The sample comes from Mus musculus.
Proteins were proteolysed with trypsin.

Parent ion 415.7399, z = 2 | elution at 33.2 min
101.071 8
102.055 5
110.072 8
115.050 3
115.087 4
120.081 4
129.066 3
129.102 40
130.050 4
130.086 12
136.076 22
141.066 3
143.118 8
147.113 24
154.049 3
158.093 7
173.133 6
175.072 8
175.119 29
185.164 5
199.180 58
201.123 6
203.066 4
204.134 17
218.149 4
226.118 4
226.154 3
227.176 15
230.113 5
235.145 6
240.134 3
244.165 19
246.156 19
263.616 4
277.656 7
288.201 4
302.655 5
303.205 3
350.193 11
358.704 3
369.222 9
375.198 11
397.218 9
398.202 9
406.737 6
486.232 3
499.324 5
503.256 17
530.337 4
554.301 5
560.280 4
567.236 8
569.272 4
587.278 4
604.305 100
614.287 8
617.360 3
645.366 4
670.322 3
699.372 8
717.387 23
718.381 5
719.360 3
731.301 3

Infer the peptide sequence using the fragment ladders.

Converting the precursor at m/z 415.7399 (2+) to neutral mass gives 829.465 Da.

y series from the C-terminal end, starting value H2O + H+ (19.018):
y1 175.119: +156.101 = R
y2 246.156: +71.037 = A
y3 375.198: +129.042 = E
y4 503.256: +128.058 = Q
y5 604.305: +101.049 = T
y6 717.387: +113.082 = L/I
Final y -> MH+: 113.09 = L/I

For the matched peptide, LLTQEAR, the calculated mass is 829.466 Da. Telling L from I takes more than these masses.

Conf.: almost certain
Peak identities:
* 101.071 = imm(Q)
* 102.055 = imm(E)
* 158.093 = y1-NH3
* 175.119 = y1
* 199.180 = a2
* 227.176 = b2
* 230.113 = int(TQ)
* 246.156 = y2
* 302.655 = y5++
* 350.193 = y6-H2O++
* 375.198 = y3
* 406.737 = p-H2O++
* 486.232 = y4-NH3
* 503.256 = y4
* 587.278 = y5-NH3
* 604.305 = y5
* 699.372 = y6-H2O
* 717.387 = y6